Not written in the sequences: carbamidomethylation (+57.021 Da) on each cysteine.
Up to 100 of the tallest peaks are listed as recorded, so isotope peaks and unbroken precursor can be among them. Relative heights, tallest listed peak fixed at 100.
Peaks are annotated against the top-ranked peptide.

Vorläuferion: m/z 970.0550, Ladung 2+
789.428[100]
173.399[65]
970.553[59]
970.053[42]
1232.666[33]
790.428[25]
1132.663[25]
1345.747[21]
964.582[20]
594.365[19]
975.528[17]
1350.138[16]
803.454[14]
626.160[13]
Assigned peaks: y7 = 789.428, y9 = 975.528, y12 = 1232.666, y13 = 1345.747, b6 = 594.365, b10 = 964.582, b12-H2O = 1132.663, parent++ = 970.053, y7 M+1 = 790.428, parent++ M+1 = 970.553
Rank 1: IPALAQLTGVSVPPPPRPE (possible, 60%)
Measured neutral mass: 1938.095 Da

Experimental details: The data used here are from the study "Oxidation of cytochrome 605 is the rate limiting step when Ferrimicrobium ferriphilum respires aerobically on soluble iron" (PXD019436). Derived from Ferrimicrobium acidiphilum DSM 19497. The sample: run type: fraction series; strain: DSM 19497; material: cells; fraction: basic reverse phase fraction 04. Protease used: trypsin. MS instrument: Orbitrap Fusion | fragmentation: HCD.